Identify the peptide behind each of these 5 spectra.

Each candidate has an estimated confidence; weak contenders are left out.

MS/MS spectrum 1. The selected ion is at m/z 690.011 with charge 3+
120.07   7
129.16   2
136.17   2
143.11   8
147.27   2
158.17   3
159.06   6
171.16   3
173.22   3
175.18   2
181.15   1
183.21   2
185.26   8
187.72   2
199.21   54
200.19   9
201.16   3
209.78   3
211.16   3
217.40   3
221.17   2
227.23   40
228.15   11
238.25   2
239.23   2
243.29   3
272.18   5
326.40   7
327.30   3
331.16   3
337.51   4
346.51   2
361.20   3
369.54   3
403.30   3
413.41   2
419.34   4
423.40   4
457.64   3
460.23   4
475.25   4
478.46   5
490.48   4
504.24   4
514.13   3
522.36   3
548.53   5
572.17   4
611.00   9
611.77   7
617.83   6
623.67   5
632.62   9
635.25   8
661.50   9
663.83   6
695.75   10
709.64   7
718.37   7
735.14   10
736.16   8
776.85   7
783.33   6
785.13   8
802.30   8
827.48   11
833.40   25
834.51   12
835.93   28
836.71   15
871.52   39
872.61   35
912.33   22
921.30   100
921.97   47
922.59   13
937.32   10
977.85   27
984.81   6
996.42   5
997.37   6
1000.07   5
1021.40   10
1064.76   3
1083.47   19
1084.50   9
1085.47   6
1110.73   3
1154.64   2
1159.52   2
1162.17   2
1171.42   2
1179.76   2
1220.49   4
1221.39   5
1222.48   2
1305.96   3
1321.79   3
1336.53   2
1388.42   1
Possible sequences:
1. LLVATTFTHSYPFC[+125.0477]WR selected as M+1 (90%)
Source protein: Isoleucine--tRNA ligase, cytoplasmic (IARS1, P41252); Residues: 387-402; Organism: Homo sapiens
Ions assigned: y1 (175.18), y2 (361.20), y5 (833.40), y6 (996.42), y7 (1083.47), y8 (1220.49), y8++ (611.00), y9 (1321.79), y9++ (661.50), y10++ (735.14), y12++ (835.93), y13++ (871.52), y14++ (921.30), y15++ (977.85), b2 (227.23), b3 (326.40), b11++ (617.83), a2 (199.21), y14-H2O++ or y14-NH3++ (912.33), Imm-F (120.07), Imm-Y (136.17), Imm-W (159.06), y5 13C (834.51), y7 13C (1084.50)

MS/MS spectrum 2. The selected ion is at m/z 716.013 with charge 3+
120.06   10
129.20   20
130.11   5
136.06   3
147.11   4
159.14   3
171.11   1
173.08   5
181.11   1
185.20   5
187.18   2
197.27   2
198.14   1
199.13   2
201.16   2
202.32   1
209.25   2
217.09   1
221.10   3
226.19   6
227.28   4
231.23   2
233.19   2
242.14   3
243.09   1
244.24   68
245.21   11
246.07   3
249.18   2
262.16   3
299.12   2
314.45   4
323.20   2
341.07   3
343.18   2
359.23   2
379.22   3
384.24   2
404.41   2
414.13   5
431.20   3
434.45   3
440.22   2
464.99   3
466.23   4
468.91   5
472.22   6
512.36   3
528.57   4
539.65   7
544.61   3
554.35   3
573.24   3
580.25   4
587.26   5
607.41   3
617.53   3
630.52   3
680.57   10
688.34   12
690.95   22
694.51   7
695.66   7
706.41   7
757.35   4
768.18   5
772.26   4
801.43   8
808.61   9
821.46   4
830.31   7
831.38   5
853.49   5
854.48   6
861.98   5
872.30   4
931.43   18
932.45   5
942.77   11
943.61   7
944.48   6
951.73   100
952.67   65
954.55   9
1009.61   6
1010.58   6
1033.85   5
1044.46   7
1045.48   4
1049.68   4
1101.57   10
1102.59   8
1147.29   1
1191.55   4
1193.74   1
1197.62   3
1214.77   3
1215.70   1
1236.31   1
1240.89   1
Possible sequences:
1. KIGDEYFTFITDC[+125.0477]KDPK selected as M+1 (90%)
Source protein: T-complex protein 1 subunit gamma (CCT3, P49368); Residues: 354-370; Organism: Homo sapiens
Ions assigned: y1 (147.11), y2 (244.24), y3 (359.23), y6 (830.31), y7 (931.43), y8 (1044.46), y9 (1191.55), b2 (242.14), b6 (706.41), b7 (853.49), b8 (954.55), b9 (1101.57), b10 (1214.77), b15++ (951.73), y1-H2O (129.20), y2-H2O (226.19), b6-H2O (688.34), b15-H2O++ or b15-NH3++ (942.77), Imm-F (120.06), Imm-Y (136.06), y7 13C (932.45), y8 13C (1045.48), b9 13C (1102.59), b10 13C (1215.70)

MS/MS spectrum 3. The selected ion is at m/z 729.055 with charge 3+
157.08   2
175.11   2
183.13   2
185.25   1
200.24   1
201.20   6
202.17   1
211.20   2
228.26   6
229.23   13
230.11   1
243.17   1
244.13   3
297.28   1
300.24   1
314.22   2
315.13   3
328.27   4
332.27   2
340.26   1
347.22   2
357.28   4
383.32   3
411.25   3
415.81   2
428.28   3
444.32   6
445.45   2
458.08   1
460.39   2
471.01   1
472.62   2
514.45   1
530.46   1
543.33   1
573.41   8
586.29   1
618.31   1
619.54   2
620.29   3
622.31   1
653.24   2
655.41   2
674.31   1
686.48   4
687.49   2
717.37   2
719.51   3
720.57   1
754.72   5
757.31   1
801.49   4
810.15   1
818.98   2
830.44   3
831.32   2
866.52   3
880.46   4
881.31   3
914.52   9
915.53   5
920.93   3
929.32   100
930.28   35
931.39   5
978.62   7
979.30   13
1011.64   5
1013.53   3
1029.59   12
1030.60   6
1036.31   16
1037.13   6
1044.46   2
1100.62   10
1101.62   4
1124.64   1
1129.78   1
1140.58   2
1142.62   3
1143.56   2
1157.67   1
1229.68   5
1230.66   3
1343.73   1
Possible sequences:
1. IDVPANRYDLLC[+125.0477]LEGLVR selected as M+1 (90%)
Source protein: Phenylalanine--tRNA ligase beta subunit (FARSB, Q9NSD9); Residues: 65-82; Organism: Homo sapiens
Ions assigned: y4 (444.32), y5 (573.41), y6 (686.48), y7 (914.52), y14++ (880.46), y15++ (929.32), y16++ (978.62), y17++ (1036.31), b2 (229.23), b3 (328.27), b10 (1157.67), b2-H2O (211.20), a2 (201.20), y4 13C (445.45), y6 13C (687.49), y7 13C (915.53)

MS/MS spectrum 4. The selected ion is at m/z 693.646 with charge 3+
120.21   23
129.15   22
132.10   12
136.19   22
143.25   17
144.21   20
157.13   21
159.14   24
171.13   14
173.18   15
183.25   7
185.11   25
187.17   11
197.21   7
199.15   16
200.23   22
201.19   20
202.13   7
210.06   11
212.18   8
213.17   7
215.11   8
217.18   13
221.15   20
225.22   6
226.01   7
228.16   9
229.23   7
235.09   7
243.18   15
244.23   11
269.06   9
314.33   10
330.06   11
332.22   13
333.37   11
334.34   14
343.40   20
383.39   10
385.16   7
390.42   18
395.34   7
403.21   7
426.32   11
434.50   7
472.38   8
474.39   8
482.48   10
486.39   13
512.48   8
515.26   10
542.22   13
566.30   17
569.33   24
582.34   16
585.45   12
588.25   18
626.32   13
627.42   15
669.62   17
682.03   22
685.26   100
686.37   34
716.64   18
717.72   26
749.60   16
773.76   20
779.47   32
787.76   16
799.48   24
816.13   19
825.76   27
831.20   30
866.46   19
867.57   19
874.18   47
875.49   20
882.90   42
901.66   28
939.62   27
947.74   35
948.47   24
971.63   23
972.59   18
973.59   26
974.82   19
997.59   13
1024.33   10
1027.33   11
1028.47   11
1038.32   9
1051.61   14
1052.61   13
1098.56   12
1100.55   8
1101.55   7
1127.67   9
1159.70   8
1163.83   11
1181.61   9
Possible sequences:
1. SPFPVHVSEAC[+125.0477]NPNAC[+125.0477]R selected as M+1 (90%)
Source protein: Filamin-C (FLNC, Q14315); Residues: 462-478; Organism: Homo sapiens
Ions assigned: y2 (403.21), y3 (474.39), y4 (588.25), y5 (685.26), y6 (799.48), y7 (1027.33), y8 (1098.56), y14++ (874.18), y15++ (947.74), b2 (185.11), b3 (332.22), b8++ (426.32), b10 (1051.61), y2-H2O (385.16), a2 or y1-H2O (157.13), Imm-F (120.21), y5 13C (686.37)

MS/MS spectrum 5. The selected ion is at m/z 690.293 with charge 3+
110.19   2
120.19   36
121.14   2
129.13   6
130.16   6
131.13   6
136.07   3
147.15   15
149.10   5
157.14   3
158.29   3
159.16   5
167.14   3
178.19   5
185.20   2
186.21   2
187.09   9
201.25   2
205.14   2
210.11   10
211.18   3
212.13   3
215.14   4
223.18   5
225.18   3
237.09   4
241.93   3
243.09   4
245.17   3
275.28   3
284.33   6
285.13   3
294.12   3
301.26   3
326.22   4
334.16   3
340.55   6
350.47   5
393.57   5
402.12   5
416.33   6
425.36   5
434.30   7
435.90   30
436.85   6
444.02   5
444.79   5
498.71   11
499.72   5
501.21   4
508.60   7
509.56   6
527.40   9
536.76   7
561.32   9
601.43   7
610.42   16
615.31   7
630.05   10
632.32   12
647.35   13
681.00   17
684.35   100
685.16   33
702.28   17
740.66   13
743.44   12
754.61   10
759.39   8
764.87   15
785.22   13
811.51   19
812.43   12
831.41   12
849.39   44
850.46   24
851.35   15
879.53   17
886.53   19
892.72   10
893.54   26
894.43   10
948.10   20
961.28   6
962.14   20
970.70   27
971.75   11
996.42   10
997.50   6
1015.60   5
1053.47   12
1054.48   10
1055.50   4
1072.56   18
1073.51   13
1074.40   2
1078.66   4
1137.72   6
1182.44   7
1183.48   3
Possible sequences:
1. C[+125.0477]RDDSFFGETSHNYHK selected as M+1 (90%)
Source protein: Matrin-3 (MATR3, P43243); Residues: 230-245; Organism: Homo sapiens
Ions assigned: y1 (147.15), y2 (284.33), y4 (561.32), y7 (886.53), y8 (1015.60), y9 (1072.56), y9++ (536.76), y10++ (610.42), b4 (615.31), b5 (702.28), b6 (849.39), b7 (996.42), b7++ (498.71), b8 (1053.47), b8++ (527.40), b9 (1182.44), b12++ (754.61), b13++ (811.51), b14++ (892.72), y1-H2O (129.13), y1-NH3 (130.16), b6-H2O (831.41), y13++ or y6 (785.22), Imm-H (110.19), Imm-F (120.19), Imm-Y (136.07), b6 13C (850.46), y9 13C (1073.51), b9 13C (1183.48)

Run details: The sample was taken from Homo sapiens. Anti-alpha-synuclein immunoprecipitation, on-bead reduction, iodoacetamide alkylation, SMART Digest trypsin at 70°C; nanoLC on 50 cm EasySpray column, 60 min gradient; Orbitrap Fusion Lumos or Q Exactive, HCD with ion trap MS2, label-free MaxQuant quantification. The peptides come from proteins digested with trypsin. Low-resolution MS/MS; allow 0.5 m/z on fragment masses.